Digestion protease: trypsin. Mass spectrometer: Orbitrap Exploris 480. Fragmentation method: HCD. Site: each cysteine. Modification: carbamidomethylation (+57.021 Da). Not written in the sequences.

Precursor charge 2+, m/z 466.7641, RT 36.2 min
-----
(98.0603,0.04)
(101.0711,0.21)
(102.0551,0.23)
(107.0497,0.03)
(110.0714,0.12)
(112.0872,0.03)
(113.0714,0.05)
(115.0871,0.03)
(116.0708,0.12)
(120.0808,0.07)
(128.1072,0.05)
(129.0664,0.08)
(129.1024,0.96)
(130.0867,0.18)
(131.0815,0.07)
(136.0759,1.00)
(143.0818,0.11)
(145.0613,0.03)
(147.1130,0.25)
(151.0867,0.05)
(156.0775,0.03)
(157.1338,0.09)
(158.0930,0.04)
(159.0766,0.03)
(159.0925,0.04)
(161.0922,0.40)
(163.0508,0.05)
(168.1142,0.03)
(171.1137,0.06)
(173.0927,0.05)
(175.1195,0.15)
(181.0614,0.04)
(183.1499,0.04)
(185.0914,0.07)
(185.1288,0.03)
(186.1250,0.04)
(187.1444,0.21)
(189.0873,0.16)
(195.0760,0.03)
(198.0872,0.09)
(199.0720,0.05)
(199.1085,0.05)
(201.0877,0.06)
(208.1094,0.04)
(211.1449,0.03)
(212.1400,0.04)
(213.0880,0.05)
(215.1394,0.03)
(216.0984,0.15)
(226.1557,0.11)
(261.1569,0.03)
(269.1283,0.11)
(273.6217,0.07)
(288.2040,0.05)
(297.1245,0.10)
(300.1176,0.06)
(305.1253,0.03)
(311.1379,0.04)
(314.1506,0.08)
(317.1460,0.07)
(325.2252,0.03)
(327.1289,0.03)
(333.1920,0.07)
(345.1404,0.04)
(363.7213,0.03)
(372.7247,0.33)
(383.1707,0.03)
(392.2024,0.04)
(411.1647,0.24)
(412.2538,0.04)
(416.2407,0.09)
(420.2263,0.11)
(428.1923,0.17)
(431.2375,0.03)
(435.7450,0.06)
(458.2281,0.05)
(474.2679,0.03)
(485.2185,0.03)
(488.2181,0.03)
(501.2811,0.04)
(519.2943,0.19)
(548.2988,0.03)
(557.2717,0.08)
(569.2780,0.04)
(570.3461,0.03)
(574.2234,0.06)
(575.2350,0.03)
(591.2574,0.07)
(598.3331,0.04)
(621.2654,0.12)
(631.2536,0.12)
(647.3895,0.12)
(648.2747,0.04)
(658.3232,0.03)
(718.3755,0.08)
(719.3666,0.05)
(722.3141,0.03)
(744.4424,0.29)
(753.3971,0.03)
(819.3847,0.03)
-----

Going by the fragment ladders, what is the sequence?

Precursor m/z 466.7641 at 2+ works out to 931.514 Da neutral mass.

Take water plus a proton (19.018) as the start and read the y series from the C-terminus:
y1 147.1130: +128.0952 = K
y2 333.1920: +186.0790 = W
y3 420.2263: +87.0343 = S
y4 519.2943: +99.0680 = V
y5 647.3895: +128.0952 = K
y6 744.4424: +97.0529 = P
Subtract the last y ion from the whole peptide (MH+): 188.08 = a gap that could be G + M, or S + T

So far the sequence reads <gap 188.08>PKVSWK, with masses in place of the unread parts.

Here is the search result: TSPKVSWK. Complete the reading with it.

TS weighs 188.080, for the gap of 188.08.
Total: 931.513 Da calculated, 931.514 Da from the precursor.

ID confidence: 99%
Peaks accounted for:
129.1024,y1-H2O
130.0867,y1-NH3
147.1130,y1
159.0925,imm W
161.0922,a2
189.0873,b2
199.1085,b4-NH3²⁺
325.2252,internal-PKV
333.1920,y2
363.7213,y6-H2O²⁺
372.7247,y6²⁺
412.2538,internal-SPKV
416.2407,y7²⁺
420.2263,y3
501.2811,y4-H2O
519.2943,y4
598.3331,internal-PKVSW
647.3895,y5
744.4424,y6